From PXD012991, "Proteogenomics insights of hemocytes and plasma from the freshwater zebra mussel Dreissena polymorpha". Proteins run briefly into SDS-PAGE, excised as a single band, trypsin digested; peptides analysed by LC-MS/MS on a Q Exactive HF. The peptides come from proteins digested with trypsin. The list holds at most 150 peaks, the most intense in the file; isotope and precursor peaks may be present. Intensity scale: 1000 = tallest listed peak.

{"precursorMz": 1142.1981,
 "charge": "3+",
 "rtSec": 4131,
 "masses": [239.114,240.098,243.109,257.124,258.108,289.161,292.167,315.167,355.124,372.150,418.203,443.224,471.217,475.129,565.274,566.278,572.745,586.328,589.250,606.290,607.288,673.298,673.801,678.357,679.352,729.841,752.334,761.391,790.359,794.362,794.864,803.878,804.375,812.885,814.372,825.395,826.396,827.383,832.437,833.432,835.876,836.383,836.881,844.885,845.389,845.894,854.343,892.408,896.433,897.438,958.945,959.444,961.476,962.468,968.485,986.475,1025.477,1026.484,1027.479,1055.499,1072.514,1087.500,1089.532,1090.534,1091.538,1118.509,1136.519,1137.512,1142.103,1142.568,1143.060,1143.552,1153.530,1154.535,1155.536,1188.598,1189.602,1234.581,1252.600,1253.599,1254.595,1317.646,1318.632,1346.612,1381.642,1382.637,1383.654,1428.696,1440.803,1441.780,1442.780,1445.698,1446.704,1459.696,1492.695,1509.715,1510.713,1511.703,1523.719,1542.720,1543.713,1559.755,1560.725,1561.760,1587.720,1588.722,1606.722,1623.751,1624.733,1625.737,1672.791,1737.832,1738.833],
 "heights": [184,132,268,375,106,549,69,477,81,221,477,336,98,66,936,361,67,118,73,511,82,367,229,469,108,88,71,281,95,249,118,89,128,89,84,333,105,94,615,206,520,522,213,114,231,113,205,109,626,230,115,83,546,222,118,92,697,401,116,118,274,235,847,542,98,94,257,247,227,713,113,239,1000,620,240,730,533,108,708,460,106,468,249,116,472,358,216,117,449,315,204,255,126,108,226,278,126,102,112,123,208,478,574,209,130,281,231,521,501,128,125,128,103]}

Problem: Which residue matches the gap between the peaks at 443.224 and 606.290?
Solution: The interval measures 163.066 and matches tyrosine (Y), residue mass 163.063.

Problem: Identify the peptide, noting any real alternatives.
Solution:
* SVQQYKPHM[+15.9949]DDLETINQEVQEAM[+15.9949]IFENR | 99%

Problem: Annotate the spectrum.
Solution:
240.10 → internal QE-H2O
243.11 → internal NQ
257.12 → internal QQ
258.11 → internal QE
289.16 → y2
292.17 → internal YK
315.17 → b3
372.15 → internal NQE
418.20 → y3
443.22 → b4
471.22 → internal NQEV
565.27 → y4
566.28 → y4 iso1
606.29 → b5
607.29 → b5 iso1
673.30 → b11++
673.80 → b11++ iso1
678.36 → y5
729.84 → b12++
761.39 → y6-CH4SO
794.36 → b13++
794.86 → b13++ iso1
825.40 → y6
826.40 → y6 iso1
832.44 → y7-CH4SO
835.88 → b14-H2O++
836.38 → b14-H2O++ iso1
836.88 → b14-H2O++ iso2
844.89 → b14++
845.39 → b14++ iso1
845.89 → b14++ iso2
892.41 → b15-H2O++
896.43 → y7
897.44 → y7 iso1
961.48 → y8-CH4SO
968.49 → b8
1025.48 → y8
1026.48 → y8 iso1
1027.48 → y8 iso2
1089.53 → y9-CH4SO
1090.53 → y9-CH4SO iso1
1091.54 → y9-CH4SO iso2
1136.52 → b19++
1153.53 → y9
1154.54 → y9 iso1
1155.54 → y9 iso2
1188.60 → y10-CH4SO
1189.60 → y10-CH4SO iso1
1234.58 → y10-H2O
1252.60 → y10
1253.60 → y10 iso1
1254.60 → y10 iso2
1317.65 → y11-CH4SO
1381.64 → y11
1382.64 → y11 iso1
1445.70 → y12-CH4SO
1446.70 → y12-CH4SO iso1
1492.70 → y12-NH3
1509.72 → y12
1510.71 → y12 iso1
1523.72 → b13-CH4SO
1559.76 → y13-CH4SO
1587.72 → b13
1606.72 → y13-NH3
1623.75 → y13

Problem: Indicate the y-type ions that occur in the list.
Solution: y2, y3, y4, y5, y6, y7, y8, y9, y10, y11, y12 and y13.